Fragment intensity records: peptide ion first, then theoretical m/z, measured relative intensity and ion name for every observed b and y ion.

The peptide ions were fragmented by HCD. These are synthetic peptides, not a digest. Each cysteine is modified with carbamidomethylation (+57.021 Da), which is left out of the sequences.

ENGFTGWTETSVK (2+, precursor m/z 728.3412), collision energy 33
147.113	309	y1
244.093	116	b2
246.181	291	y2
301.114	201	b3
333.213	204	y3
434.261	296	y4
448.183	17	b4
454.230	22	y8++
563.304	208	y5
664.351	584	y6
850.430	317	y7
907.452	999	y8
1008.500	942	y9
1155.568	235	y10
1212.589	324	y11

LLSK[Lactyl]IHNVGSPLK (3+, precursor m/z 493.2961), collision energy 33
147.113	468	y1
227.175	220	b2
260.197	88	y2
314.207	26	b3
357.250	321	y3
426.240	276	y8++
444.282	38	y4
482.782	113	y9++
501.303	208	y5
514.324	21	b4
582.840	137	y10++
600.372	155	y6
626.356	999	y11++
682.898	294	y12++
714.414	374	y7
851.473	587	y8
964.557	321	y9

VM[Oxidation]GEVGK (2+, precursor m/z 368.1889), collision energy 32
147.113	113	y1
204.134	430	y2
247.111	108	b2
303.203	360	y3
304.133	38	b3
318.655	171	y6++
432.245	35	y4
433.175	152	b4
489.267	999	y5
589.265	32	b6
636.302	744	y6

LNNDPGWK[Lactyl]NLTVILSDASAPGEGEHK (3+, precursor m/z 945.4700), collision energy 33
147.113	607	y1
228.134	627	b2
413.214	178	y3
457.204	321	b4
753.353	999	y7
797.358	197	b7
824.390	236	y8
911.422	297	y9
919.468	918	y18++
982.459	296	y10
1184.518	363	y12
1297.602	248	y13
1410.686	224	y14

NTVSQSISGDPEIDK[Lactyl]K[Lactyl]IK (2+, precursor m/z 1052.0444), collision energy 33
147.113	42	y1
216.098	410	b2
260.197	33	y2
315.166	170	b3
402.198	92	b4
460.313	157	y3
617.289	62	b6
660.429	248	y4
730.373	16	b7
775.456	214	y5
888.540	81	y6
1114.635	999	y8
1229.662	103	y9
1286.684	244	y10
1373.716	533	y11
1486.800	106	y12
1573.832	166	y13
1788.923	76	y15

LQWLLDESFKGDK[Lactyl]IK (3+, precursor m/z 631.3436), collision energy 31
147.113	496	y1
242.150	999	b2
260.197	97	y2
316.684	30	y5++
428.229	231	b3
454.266	61	y7++
460.313	123	y3
497.782	82	y8++
562.303	125	y9++
619.817	198	y10++
676.359	383	y11++
732.901	212	y12++
760.456	97	y6
825.940	372	y13++
873.459	21	b14++
889.970	98	y14++
994.557	165	y8
1123.599	38	y9
1238.626	100	y10
1351.710	168	y11
1464.794	8	y12

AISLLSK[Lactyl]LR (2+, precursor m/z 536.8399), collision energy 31
175.119	119	y1
185.128	360	b2
272.160	237	b3
288.203	106	y2
344.721	31	y5++
385.245	71	b4
444.779	10	y7++
488.319	82	y3
498.329	8	b5
575.351	579	y4
585.361	3	b6
688.435	558	y5
785.477	6	b7
801.519	197	y6
888.551	999	y7
1001.635	2	y8

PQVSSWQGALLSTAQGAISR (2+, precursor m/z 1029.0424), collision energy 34
175.119	400	y1
226.119	999	b2
262.151	154	y2
325.187	553	b3
412.219	102	b4
503.294	106	y5
631.352	110	y6
702.389	116	y7
803.437	140	y8
890.469	337	y9
941.448	159	b9
1003.553	324	y10
1116.637	300	y11
1187.674	213	y12
1244.696	706	y13
1372.754	414	y14
1558.834	187	y15
1645.866	166	y16
1732.898	288	y17

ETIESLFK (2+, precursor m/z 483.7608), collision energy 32
147.113	627	y1
231.098	126	b2
294.181	583	y2
368.716	87	y6++
407.265	87	y3
473.224	10	b4
494.297	607	y4
623.340	999	y5
673.340	32	b6
736.424	391	y6
820.409	6	b7
837.472	63	y7

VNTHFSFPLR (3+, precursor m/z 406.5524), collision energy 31
175.119	530	y1
193.132	285	y3++
214.119	64	b2
266.666	49	y4++
288.203	112	y2
300.150	39	b5++
310.182	45	y5++
315.166	18	b3
343.666	21	b6++
383.716	15	y6++
385.256	779	y3
452.245	475	y7++
502.769	280	y8++
522.269	6	b9++
532.324	186	y4
559.791	372	y9++
599.294	51	b5
619.356	575	y5
686.326	30	b6
766.425	999	y6
903.484	187	y7

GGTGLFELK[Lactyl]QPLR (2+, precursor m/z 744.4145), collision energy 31
115.050	25	b2
175.119	305	y1
216.098	116	b3
273.119	163	b4
288.203	53	y2
385.256	616	y3
386.203	106	b5
413.761	27	y6++
478.282	12	y7++
513.314	417	y4
533.272	62	b6
551.816	42	y8++
552.290	36	b10++
657.359	8	b12++
687.393	9	y11++
713.430	566	y5
775.398	24	b8
826.515	452	y6
955.557	680	y7
975.515	25	b9
1102.625	999	y8
1103.573	11	b10
1200.626	1	b11
1215.710	74	y9
1272.731	109	y10

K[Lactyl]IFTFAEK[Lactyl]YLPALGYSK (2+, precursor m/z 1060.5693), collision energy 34
147.113	54	y1
234.145	122	y2
314.207	342	b2
397.208	65	y3
454.230	283	y4
461.276	174	b3
567.314	192	y5
638.351	47	y6
735.404	999	y7
848.488	204	y8
1011.551	120	y9
1211.667	115	y10
1340.710	109	y11
1411.747	100	y12
1558.815	52	y13
1659.863	39	y14

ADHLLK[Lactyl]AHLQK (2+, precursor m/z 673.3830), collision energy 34
147.113	231	y1
275.171	158	y2
324.130	999	b3
388.255	149	y3
437.214	396	b4
479.759	235	b8++
525.314	192	y4
536.301	58	b9++
550.298	144	b5
580.351	280	y9++
596.352	236	y5
600.330	104	b10++
637.864	83	y10++
750.414	160	b6
796.468	325	y6
821.452	192	b7
909.552	628	y7
958.510	146	b8
1022.636	327	y8
1071.595	73	b9
1159.695	30	y9
1199.653	33	b10

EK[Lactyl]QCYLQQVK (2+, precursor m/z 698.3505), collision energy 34
147.113	931	y1
246.181	508	y2
330.166	738	b2
374.240	656	y3
458.225	189	b3
502.298	810	y4
615.382	999	y5
778.446	795	y6